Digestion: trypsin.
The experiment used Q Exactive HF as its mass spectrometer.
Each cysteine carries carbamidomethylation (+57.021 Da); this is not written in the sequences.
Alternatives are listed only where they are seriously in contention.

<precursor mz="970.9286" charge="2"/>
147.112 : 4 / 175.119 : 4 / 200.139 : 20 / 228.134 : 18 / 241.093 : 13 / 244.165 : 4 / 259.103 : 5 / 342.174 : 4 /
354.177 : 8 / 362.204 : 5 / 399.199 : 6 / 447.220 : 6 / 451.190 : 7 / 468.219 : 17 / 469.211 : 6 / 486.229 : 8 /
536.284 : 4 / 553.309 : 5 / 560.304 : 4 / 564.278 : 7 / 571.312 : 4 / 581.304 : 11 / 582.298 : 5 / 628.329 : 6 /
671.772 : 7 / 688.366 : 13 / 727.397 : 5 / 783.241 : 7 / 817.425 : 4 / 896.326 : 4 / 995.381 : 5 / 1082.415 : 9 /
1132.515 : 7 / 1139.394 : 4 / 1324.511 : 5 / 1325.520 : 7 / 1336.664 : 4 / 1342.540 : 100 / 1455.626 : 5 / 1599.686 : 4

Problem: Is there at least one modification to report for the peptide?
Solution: No, none.

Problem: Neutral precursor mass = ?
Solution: The neutral mass is 1939.843 Da, from (m/z − 1.00728) × 2.

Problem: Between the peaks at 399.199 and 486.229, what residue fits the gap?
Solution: gap=87.030; residue=serine (S); residue mass=87.032

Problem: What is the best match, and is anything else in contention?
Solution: NINGSIPYSCCDINEGK (prob. 0.99)

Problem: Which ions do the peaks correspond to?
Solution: y1 147.112, y4 447.220, y5 560.304, y8 995.381, y9 1082.415, y11 1342.540, y11(2+) 671.772, y12 1455.626, y14 1599.686, b2 228.134, b3 342.174, b4 399.199, b5 486.229, y11-17 1325.520, b5-18 468.219, b6-18 581.304, a2 200.139, int. NGS-18 241.093, int. NGS 259.103, int. PYSCCD 783.241

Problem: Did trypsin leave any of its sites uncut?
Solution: No site was missed.